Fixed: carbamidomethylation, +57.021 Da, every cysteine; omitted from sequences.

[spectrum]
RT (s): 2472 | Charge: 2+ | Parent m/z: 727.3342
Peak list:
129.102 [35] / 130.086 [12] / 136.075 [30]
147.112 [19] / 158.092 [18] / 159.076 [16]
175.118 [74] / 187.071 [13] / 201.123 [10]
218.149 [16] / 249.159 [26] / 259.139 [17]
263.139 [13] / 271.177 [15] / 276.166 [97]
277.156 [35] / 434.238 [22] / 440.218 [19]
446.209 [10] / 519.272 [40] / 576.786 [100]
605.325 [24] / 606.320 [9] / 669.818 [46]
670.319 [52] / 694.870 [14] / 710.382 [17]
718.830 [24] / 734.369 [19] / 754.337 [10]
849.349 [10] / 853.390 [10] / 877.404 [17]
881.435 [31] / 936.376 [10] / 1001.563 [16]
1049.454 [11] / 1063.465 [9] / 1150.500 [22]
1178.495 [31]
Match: DADDRFESLETR
Probability: 99%
Formula: C59H92N18O25
Precursor error: +4.0 ppm
Bonds covered: 11 of 11
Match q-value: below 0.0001
Source protein: Aspartyl/asparaginyl beta-hydroxylase (ASPH, A0A6J2AZB4)
Neutral mass: 1452.654 Da
Peaks accounted for:
m/z 175.118: y_1
m/z 276.166: y_2
m/z 605.325: y_5
m/z 734.369: y_6
m/z 881.435: y_7
m/z 519.272: y_8(2+)
m/z 576.786: y_9(2+)
m/z 669.818: y_11(2+)
m/z 187.071: b_2
m/z 936.376: b_8
m/z 1049.454: b_9
m/z 1178.495: b_10
m/z 158.092: y_1-NH3
m/z 259.139: y_2-NH3
m/z 159.076: a_2
m/z 1150.500: a_10
m/z 201.123: SL internal
m/z 670.319: y_11(2+) iso1

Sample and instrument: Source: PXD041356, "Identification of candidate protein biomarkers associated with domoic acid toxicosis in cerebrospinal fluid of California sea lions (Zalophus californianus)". The biological source of the sample is Zalophus californianus. The peptides come from proteins digested with trypsin. Note that the instrument was Orbitrap Fusion Lumos.